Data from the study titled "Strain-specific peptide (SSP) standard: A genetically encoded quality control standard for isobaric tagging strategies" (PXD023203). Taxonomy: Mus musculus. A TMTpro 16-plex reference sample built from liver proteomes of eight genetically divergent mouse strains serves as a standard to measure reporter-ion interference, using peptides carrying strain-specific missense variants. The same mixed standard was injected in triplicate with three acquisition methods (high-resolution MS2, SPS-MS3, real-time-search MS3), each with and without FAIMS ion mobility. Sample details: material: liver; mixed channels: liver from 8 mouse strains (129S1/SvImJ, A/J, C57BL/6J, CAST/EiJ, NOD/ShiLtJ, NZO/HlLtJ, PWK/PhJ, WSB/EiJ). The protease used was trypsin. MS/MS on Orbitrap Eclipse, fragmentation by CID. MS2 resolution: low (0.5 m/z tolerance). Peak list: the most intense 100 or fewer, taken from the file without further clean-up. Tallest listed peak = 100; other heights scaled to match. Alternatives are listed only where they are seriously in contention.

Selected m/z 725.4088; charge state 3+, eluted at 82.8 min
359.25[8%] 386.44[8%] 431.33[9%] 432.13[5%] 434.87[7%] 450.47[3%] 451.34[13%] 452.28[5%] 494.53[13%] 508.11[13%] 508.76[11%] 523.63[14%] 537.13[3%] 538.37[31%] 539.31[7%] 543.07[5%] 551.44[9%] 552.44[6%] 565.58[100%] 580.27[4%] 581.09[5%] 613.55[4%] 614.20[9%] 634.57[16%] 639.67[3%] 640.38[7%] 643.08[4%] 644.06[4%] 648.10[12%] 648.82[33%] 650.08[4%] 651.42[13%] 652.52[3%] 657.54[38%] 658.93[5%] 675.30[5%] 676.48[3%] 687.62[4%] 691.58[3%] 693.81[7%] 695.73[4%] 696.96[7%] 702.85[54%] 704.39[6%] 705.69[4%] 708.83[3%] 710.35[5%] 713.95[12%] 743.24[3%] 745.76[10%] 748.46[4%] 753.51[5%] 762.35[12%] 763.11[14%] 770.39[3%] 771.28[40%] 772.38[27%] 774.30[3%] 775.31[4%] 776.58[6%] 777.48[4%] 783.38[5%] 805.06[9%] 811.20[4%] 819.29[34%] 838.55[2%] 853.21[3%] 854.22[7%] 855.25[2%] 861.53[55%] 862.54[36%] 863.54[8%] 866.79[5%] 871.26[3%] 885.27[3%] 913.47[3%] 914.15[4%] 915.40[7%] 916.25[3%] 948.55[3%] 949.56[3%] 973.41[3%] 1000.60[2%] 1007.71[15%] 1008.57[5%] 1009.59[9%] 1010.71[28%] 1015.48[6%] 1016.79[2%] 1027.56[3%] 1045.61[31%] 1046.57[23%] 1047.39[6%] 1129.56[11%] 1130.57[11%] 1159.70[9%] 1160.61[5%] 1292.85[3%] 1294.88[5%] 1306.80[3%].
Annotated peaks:
  565.58 b7++
  861.53 y5
  702.85 y10++
  771.28 y11++ or b4
  657.54 b9++
  819.29 b12++
  648.82 b9-H2O++ or b9-NH3++
  538.37 y2
  1045.61 y7
  1046.57 y7 isotope
  523.63 y7++
  451.34 y1
  651.42 y3
  762.35 b11++
  1129.56 b7
  1159.70 y8
  431.33 y5++
  614.20 b8++
  386.44 b4++
  539.31 y2 isotope
  1015.48 b6
  1160.61 y8 isotope
  452.28 y1 isotope
  948.55 y6
  652.52 y3 isotope
  1306.80 y9
Sequence: [+304.2071]-EAEHPFNPSPLLSK[+304.2071] (prob. 0.99)
Chemical formula: C87[13C]14H158N20[15N]4O28
Precursor mass error: +0.8 ppm
Protein match: Cytochrome P450 2D26 (Cyp2d26, Q8CIM7)
Organism: Mus musculus